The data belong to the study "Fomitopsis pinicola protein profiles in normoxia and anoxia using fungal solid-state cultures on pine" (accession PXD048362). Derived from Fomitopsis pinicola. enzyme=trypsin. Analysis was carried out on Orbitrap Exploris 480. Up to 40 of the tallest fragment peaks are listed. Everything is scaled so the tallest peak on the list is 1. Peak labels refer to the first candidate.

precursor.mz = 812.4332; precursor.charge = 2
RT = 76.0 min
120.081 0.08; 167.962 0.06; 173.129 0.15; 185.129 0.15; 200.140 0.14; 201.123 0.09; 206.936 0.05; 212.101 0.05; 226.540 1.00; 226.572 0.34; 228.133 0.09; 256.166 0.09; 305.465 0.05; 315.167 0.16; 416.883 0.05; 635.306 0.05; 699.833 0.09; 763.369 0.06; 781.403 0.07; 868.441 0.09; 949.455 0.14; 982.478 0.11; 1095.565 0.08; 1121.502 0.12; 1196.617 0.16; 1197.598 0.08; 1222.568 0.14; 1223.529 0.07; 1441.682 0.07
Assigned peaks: 781.403 -> y7 | 868.441 -> y8 +S | 982.478 -> y9 +N | 1095.565 -> y10 +I | 1196.617 -> y11 +T | 201.123 -> b2 +SI | 315.167 -> b3 +N | 173.129 -> a2 | 120.081 -> imm(F)
Leading candidate: SINITINSFGTELSK, very strong
Calculated monoisotopic mass: 1622.8516 Da
Precursor mass error: +0.2 ppm
Bonds covered: 7 of 14
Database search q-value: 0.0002
Neutral mass: 1622.852 Da
Order not shown by the fragments: S1-I2, F9-K15
Another precursor seems to contribute: IAAFTGDWQFESPR, 2+, precursor 812.89. Ions: 185.129 -> b2 | 256.166 -> b3 | 763.369 -> y6 | 949.455 -> y7 | 1121.502 -> y9